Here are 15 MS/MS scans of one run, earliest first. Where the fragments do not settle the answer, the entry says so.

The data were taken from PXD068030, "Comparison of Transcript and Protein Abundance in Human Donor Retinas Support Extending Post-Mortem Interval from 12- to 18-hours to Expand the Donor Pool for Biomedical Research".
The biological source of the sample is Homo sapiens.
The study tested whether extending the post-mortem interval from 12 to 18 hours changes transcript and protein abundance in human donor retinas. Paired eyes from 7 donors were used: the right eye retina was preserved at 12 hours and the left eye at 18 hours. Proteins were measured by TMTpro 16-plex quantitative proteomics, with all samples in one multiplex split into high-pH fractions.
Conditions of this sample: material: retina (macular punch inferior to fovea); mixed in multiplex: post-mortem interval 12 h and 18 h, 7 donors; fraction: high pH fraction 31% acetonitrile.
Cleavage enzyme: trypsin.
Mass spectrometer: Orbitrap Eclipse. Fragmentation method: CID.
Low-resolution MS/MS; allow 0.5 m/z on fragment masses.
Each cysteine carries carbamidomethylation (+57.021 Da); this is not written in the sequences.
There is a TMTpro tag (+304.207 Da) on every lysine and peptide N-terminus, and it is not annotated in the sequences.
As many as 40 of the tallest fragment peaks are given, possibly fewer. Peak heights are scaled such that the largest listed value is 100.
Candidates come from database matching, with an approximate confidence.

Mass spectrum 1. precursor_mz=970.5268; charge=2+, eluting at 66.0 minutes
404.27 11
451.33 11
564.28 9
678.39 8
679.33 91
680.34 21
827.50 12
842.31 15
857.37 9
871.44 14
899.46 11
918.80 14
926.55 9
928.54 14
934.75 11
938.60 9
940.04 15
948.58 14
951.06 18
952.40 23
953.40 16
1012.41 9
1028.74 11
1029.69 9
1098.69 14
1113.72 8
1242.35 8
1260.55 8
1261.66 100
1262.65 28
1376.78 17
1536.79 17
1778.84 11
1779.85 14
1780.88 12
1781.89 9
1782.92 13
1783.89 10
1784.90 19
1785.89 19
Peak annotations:
- 451.33: y1
- 827.50: y4
- 928.54: y5
- 1098.69: y7
- 1261.66: y8
- 1376.78: y9
- 1536.79: y10
- 404.27: b1
- 564.28: b2
- 679.33: b3
- 842.31: b4
- 899.46: b5
- 1012.41: b6
- 1260.55: b8
- 871.44: a5
- 1262.65: y8 isotope
First choice: VCN[Deamidated]YGLTFTQK (very high, 98%)
Molecular formula: C75[13C]14H140N16[15N]4O25S
Monoisotopic mass: 1939.0370 Da
Taxon: Homo sapiens

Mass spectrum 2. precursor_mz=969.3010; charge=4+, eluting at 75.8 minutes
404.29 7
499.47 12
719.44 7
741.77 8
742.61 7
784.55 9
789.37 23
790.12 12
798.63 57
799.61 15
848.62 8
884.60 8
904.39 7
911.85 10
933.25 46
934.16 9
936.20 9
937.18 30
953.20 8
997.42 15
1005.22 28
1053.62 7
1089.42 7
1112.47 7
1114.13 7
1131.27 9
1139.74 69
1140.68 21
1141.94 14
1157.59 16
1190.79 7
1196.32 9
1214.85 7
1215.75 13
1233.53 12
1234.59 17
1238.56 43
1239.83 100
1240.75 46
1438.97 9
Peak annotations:
- 499.47: y3^2
- 1112.47: y4
- 884.60: y10^2
- 1005.22: y13^2
- 1139.74: y16^2
- 904.39: y17^3
- 1157.59: y24^3
- 404.29: b1
- 719.44: b4
- 848.62: b5
- 798.63: b9^2
- 933.25: b12^2
- 1089.42: b16^2
- 1196.32: b18^2
- 1438.97: b22^2
- 1141.94: b24^3
- 997.42: b14^2 or y3
First choice: VMALEDLSKPGDGAIAVDELQDNKK as its M+1 isotope (very high, 99%)
Molecular formula: C145[13C]28H290N34[15N]8O53S
Monoisotopic mass: 3872.1711 Da
Taxon: Homo sapiens

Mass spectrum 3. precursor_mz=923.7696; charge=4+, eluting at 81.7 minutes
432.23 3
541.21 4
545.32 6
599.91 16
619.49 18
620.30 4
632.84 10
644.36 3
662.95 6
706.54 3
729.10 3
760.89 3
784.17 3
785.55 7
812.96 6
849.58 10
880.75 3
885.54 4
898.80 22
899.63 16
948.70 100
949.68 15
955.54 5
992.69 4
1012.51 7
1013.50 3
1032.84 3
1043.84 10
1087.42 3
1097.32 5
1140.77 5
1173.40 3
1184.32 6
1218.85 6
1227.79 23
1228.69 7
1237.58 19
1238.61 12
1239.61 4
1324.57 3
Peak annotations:
- 432.23: y3
- 545.32: y4
- 644.36: y5
- 955.54: y8
- 1012.51: y9
- 1237.58: y11
- 619.49: y11^2
- 1324.57: y12
- 662.95: y12^2
- 706.54: y13^2
- 898.80: y17^2
- 729.10: b7^2
- 785.55: b8^2
- 849.58: b9^2
- 1032.84: b13^2
- 1097.32: b14^2
- 1184.32: b16^2
- 1218.85: b17-H2O^2
- 1227.79: b5 or b17^2
- 1013.50: y9 isotope
- 1238.61: y11 isotope
First choice: KDLYVQTLQVVPAESSSPQGPLTVLQER as its M+1 isotope (high, 90%)
Molecular formula: C152[13C]14H274N38[15N]4O51
Monoisotopic mass: 3690.0489 Da
Taxon: Homo sapiens

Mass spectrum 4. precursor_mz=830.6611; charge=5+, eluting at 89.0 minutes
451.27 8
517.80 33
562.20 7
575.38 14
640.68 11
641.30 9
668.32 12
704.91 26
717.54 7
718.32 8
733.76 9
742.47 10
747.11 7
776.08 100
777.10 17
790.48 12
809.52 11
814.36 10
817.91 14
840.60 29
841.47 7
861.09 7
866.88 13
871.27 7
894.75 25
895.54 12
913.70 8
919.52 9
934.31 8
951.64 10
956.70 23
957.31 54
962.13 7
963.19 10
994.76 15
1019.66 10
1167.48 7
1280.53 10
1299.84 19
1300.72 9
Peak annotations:
- 451.27: y1
- 809.52: y5
- 776.08: y9^2
- 742.47: y12^3
- 957.31: y17^3
- 994.76: y18^3
- 668.32: b3
- 1167.48: b7
- 1280.53: b8
- 1299.84: b16^2
- 840.60: y10^2 or b11^2
First choice: SEFPESWLWNVEDLKEPPKN[Deamidated]GISTK as its M+1 isotope (high, 85%); alternatively none of these (very low, 15%)
Molecular formula: C166[13C]28H299N35[15N]8O55
Monoisotopic mass: 4147.2624 Da
Taxon: Homo sapiens

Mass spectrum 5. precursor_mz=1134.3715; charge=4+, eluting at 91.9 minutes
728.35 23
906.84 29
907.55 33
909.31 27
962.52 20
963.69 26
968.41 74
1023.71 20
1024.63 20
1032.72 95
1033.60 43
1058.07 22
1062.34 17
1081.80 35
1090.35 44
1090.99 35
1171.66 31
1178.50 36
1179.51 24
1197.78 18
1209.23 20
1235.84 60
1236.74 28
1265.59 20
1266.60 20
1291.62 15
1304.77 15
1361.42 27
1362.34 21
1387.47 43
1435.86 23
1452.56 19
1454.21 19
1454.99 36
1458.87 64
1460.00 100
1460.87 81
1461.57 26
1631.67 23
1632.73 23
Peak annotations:
- 909.31: y8
- 1178.50: y11
- 1291.62: y12
- 1631.67: y16
- 1032.72: y17^2
- 1090.35: y18^2
- 1197.78: y20^2
- 1304.77: y22^2
- 1361.42: y23^2
- 1265.59: b9
- 963.69: b12^2
- 1235.84: b17^2
- 968.41: b18^3
- 1058.07: b21^3
- 1081.80: b22^3
- 1171.66: b25^3
- 1209.23: b26^3
- 1387.47: b31^3
- 1023.71: y17-H2O^2 or a7
- 1179.51: y11 isotope
- 1266.60: b9 isotope
- 1632.73: y16 isotope
First choice: ANLEAFTVDKDITLTNDKPATAIGVIGNFTDAER as its M+1 isotope (high, 85%); alternatively none of these (very low, 15%)
Molecular formula: C182[13C]21H329N45[15N]6O64
Monoisotopic mass: 4532.4584 Da
Taxon: Homo sapiens

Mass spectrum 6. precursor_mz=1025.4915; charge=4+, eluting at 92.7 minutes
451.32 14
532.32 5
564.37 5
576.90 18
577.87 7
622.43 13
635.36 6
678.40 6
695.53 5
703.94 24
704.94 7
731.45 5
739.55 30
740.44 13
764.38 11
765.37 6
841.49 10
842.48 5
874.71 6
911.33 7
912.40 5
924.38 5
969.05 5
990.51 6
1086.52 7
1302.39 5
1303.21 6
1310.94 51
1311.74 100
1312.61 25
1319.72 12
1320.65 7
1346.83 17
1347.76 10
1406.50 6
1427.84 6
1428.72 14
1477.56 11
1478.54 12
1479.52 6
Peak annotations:
- 451.32: y1
- 564.37: y2
- 678.40: y3
- 841.49: y4
- 1310.94: y21^2
- 1346.83: y22^2
- 764.38: b4
- 911.33: b5
- 622.43: b8^2
- 1406.50: b9
- 703.94: b9^2
- 1477.56: b10
- 739.55: b10^2
- 990.51: b15^2
- 765.37: b4 isotope
- 842.48: y4 isotope
- 912.40: b5 isotope
- 1478.54: b10 isotope
First choice: SSWVM[Oxidation]TCAYAPSGNFVACGGLDNMCSIYNLK as its M+1 isotope (moderate, 80%); alternatively SSWVM[Oxidation]TCAYAPSGNFVACGGLDN[Deamidated]MCSIYNLK (very low, 5%); alternatively none of these (very low, 15%)
Deamidation and a 13C precursor both add about 1 Da.
Taxon: Homo sapiens

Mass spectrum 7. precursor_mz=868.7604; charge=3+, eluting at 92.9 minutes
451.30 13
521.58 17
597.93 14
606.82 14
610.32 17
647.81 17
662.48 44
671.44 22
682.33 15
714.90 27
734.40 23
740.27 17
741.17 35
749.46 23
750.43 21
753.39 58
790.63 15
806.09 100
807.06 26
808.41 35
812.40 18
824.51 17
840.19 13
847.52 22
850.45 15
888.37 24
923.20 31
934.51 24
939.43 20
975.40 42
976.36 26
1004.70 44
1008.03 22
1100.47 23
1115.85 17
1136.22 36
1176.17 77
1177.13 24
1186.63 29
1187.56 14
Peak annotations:
- 610.32: y5
- 741.17: y6
- 888.37: y7
- 975.40: y8
- 1100.47: y19^2
- 714.90: b10^2
- 1136.22: b17^2
- 1186.63: b18^2
- 749.46: b11-H2O^2
- 923.20: b14-H2O^2
- 806.09: b12-H2O^2 or b4
- 976.36: y8 isotope
First choice: VCELYAATESSISFMNYTGR as its M+1 isotope (high, 90%)
Molecular formula: C107[13C]7H176N26[15N]2O37S2
Monoisotopic mass: 2602.2368 Da
Taxon: Homo sapiens

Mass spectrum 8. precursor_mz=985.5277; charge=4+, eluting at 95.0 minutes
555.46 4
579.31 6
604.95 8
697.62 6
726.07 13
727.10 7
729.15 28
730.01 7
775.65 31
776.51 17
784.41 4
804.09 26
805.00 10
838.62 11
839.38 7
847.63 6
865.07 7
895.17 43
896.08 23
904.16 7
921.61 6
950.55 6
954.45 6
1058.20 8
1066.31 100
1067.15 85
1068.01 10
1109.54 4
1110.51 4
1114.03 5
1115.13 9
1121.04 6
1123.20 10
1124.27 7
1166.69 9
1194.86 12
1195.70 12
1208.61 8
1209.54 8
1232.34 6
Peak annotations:
- 579.31: y2
- 729.15: y10^2
- 895.17: y13^2
- 1066.31: y17^2
- 1194.86: y20^2
- 1109.54: b7
- 1208.61: b8
- 726.07: b11^2
- 775.65: b12^2
- 804.09: b13^2
- 1209.54: b8 isotope
First choice: DYVNSLLVQGGVGSLPGTSNSMPPLDVENIQK as its M+2 isotope (low, 50%); alternatively none of these (low, 50%)

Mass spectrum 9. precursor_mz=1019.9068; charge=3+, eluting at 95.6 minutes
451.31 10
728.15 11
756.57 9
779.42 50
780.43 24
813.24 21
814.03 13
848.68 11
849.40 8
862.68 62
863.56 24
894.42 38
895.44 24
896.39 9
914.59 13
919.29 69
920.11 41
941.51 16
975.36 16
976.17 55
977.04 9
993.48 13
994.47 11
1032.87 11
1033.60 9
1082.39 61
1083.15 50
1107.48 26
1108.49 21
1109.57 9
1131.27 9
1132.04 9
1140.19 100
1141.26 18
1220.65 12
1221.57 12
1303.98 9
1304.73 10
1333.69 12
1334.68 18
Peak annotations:
- 451.31: y1
- 779.42: y4
- 894.42: y5
- 993.48: y6
- 1108.49: y7
- 1221.57: y8
- 1334.68: y9
- 728.15: b10^2
- 756.57: b11^2
- 813.24: b12^2
- 862.68: b13^2
- 919.29: b14^2
- 1082.39: b17^2
- 1140.19: b18^2
- 1131.27: b18-H2O^2
- 1303.98: y21^2 or b21^2
- 780.43: y4 isotope
- 895.44: y5 isotope
- 994.47: y6 isotope
- 1109.57: y7 isotope
First choice: FALNHPELVEGLVLIN[Deamidated]VDPCAK (low, 55%); alternatively FALN[Deamidated]HPELVEGLVLINVDPCAK (very low, 15%); alternatively FALNHPELVEGLVLINVDPCAK as its M+1 isotope (very low, 10%); alternatively none of these (very low, 20%)

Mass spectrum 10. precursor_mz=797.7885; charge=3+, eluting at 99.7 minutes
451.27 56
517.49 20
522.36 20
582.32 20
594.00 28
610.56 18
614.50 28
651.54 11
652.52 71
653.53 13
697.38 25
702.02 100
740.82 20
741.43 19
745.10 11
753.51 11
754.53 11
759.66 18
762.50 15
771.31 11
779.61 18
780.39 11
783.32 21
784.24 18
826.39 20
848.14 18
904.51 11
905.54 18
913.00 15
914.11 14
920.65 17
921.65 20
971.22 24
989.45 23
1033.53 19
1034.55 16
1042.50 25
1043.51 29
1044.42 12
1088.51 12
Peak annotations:
- 451.27: y1
- 582.32: y2
- 697.38: y3
- 826.39: y4
- 989.45: y5
- 1088.51: y6
- 614.50: b3
- 652.52: b10^2
- 702.02: b11^2
- 848.14: b13^2
- 905.54: b14^2
- 971.22: b15^2
First choice: VLPAVGISYVVYEN[Deamidated]MK (very high, 99%)
Molecular formula: C99[13C]14H181N19[15N]4O30S
Monoisotopic mass: 2390.3417 Da
Taxon: Homo sapiens

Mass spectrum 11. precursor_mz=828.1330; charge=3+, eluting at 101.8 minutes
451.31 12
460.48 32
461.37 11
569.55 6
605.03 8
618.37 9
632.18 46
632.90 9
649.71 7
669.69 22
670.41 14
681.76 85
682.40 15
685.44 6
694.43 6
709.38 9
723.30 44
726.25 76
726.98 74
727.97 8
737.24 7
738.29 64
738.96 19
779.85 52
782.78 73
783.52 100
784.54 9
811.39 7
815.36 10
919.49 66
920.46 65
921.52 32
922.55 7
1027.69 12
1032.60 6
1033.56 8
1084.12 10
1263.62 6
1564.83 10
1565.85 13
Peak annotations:
- 451.31: y1
- 694.43: y3
- 1032.60: y6
- 569.55: b7^2
- 605.03: b8^2
- 669.69: b9^2
- 726.25: b10^2
- 460.48: y5^2 or b5^2
- 782.78: y11^2 or b11^2
- 919.49: y5 or b5
First choice: TIDWVAFAEIIPQN[Deamidated]QK (low, 55%); alternatively TIDWVAFAEIIPQNQ[Deamidated]K (very low, 15%); alternatively none of these (very low, 30%)
Localization is not certain.

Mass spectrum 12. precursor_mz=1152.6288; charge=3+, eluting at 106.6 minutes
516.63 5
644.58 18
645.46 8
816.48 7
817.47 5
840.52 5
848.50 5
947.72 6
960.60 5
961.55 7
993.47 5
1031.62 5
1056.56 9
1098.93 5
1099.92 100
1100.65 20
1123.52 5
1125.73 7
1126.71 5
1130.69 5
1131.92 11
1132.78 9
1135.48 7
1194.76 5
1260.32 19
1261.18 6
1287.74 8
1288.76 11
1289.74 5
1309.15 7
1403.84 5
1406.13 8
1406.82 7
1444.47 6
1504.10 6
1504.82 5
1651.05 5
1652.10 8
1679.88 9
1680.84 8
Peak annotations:
- 816.48: y4
- 1287.74: y8
- 644.58: y8^2
- 1099.92: y16^2
- 960.60: b7
- 1031.62: b8
- 1130.69: b9
First choice: LATVTGIAVGADAAYVFEDPFNIHDLK (high, 90%)
Molecular formula: C147[13C]14H249N33[15N]4O46
Monoisotopic mass: 3454.8634 Da
Taxon: Homo sapiens

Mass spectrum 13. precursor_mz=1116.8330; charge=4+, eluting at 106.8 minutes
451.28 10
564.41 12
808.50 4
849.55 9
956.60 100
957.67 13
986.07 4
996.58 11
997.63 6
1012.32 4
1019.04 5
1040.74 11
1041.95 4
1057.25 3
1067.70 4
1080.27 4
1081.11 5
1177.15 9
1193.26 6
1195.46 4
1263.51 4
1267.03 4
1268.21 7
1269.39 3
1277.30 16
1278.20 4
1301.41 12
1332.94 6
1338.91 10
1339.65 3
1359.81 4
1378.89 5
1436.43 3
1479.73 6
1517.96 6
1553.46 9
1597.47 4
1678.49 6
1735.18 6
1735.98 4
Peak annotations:
- 451.28: y1
- 564.41: y2
- 849.55: y5
- 996.58: y6
- 1359.81: y9
- 1277.30: y20^2
- 808.50: b5
- 1479.73: b11
- 956.60: b12^2
- 1378.89: b20^2
- 1436.43: b21^2
- 1517.96: b22^2
- 1553.46: b23^2
- 1678.49: b25^2
- 1268.21: y20-H2O^2
- 1040.74: b14^2 or y15^2
- 997.63: y6 isotope
First choice: GDFLASLENDIKPAFGTNQEDYASYIM[Oxidation]N[Deamidated]GIIK (high, 85%); alternatively none of these (very low, 15%)
Molecular formula: C182[13C]21H314N40[15N]6O63S
Monoisotopic mass: 4463.3028 Da
Taxon: Homo sapiens

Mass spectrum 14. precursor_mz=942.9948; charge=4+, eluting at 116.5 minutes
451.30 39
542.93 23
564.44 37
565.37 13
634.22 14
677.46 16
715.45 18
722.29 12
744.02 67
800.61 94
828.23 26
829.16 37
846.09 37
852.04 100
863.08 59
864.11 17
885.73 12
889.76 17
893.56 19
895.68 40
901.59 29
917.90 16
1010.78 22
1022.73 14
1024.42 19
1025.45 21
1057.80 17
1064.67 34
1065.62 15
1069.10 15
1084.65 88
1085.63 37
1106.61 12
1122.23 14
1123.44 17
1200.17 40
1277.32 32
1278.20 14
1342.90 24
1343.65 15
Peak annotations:
- 451.30: y1
- 564.44: y2
- 677.46: y3
- 1084.65: y6
- 542.93: y6^2
- 828.23: y12^2
- 1022.73: y15^2
- 863.08: b12^2
- 1057.80: b15^2
- 1122.23: b16^2
- 1200.17: b18^2
- 1342.90: b21^2
- 1277.32: b20-H2O^2
- 565.37: y2 isotope
- 1085.63: y6 isotope
First choice: QIEALECAYDNLCQTEGVTALPYFLIK as its M+1 isotope (low, 60%); alternatively none of these (low, 40%)

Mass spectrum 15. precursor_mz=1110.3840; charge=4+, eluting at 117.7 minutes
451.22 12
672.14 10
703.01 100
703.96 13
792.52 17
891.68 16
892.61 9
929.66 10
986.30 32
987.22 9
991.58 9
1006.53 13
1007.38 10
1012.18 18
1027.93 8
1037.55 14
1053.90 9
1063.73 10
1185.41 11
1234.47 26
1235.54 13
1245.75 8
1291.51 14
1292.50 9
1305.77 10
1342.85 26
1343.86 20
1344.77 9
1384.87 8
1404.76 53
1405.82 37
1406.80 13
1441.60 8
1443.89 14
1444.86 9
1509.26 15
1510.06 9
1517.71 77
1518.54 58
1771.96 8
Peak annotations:
- 451.22: y1
- 792.52: y4
- 891.68: y5
- 1245.75: y8
- 1342.85: y9
- 672.14: y9^2
- 1443.89: y10
- 1234.47: y19^2
- 1517.71: y24^2
- 991.58: b8
- 1305.77: b11
- 1404.76: b12
- 703.01: b12^2
- 929.66: b16^2
- 986.30: b17^2
- 1384.87: b24^2
- 1441.60: b25^2
- 892.61: y5 isotope
- 1343.86: y9 isotope
- 1405.82: b12 isotope
- 1444.86: y10 isotope
First choice: VTGISGATAENVPVEQIVENNDIIILTPQILVNNLK as its M+1 isotope (high, 85%); alternatively none of these (very low, 15%)
Molecular formula: C185[13C]14H336N46[15N]4O62
Monoisotopic mass: 4436.5027 Da
Taxon: Homo sapiens